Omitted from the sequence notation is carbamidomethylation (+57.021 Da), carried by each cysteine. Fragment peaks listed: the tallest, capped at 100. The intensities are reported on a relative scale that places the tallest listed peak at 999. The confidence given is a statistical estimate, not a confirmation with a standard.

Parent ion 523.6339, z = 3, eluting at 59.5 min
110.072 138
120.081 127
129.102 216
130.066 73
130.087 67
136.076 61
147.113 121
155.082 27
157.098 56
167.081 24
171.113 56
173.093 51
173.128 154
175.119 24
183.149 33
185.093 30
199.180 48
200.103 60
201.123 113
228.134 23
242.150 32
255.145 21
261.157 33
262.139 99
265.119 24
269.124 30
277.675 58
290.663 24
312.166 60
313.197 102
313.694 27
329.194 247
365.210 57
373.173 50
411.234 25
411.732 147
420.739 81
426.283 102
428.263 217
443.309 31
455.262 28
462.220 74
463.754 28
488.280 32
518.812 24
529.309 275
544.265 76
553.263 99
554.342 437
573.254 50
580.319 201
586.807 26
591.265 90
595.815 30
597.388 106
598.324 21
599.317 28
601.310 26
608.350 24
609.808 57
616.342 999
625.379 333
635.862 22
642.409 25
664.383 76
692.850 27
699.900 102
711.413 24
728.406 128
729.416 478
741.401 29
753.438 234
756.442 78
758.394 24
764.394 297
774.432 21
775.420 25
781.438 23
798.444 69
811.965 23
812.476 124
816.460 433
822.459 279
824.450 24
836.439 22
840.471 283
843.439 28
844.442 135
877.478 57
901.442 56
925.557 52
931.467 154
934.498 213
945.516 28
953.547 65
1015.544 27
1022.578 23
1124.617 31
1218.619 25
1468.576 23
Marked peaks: y1 +R = 175.119 | y3 +GP = 329.194 | y4 +V = 428.263 | y5 +T = 529.309 | y6 +S = 616.342 | y8 +SL = 816.460 | b1 +[+43.0058]-L = 157.098 | b2 +R = 313.197 | b3 +L = 426.283 | b4 +Q = 554.342 | b4(2+) = 277.675 | b5 +A = 625.379 | b6 +Q = 753.438 | b7 +S = 840.471 | b7(2+) = 420.739 | b8 +L = 953.547 | y2-17 = 255.145 | y3-17 = 312.166 | y4-17 = 411.234 | y6-17 = 599.317 | y7-18 = 711.413 | y8-18 = 798.444 | y9-18(2+) = 463.754 | b5-17 = 608.350 | b7-18 = 822.459 | b7-18(2+) = 411.732 | b9-18 = 1022.578 | b10-17 = 1124.617 | a1 = 129.102 | a5 = 597.388 | a7 = 812.476 | a8 = 925.557 | internal GP = 155.082 | internal SL-28 = 173.128 | internal QA = 200.103 | internal SL = 201.123 | internal LQ = 242.150
Possible peptides:
* [+43.0058]-LRLQAQSLSTVGPR | firm, 99%
Monoisotopic mass: 1567.8794 Da | Matched intensity: 57% | Backbone bonds with an ion: 12 of 13 | Protein's organism: Homo sapiens

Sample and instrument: In terms of species, the sample is from Homo sapiens. Experimental condition: strain: U2OS; treatment: untreated; time: 0 h; extract: His10-SUMO-2 conjugate purification (denaturing). Peptides were generated by digestion with trypsin. The data were collected using HCD fragmentation.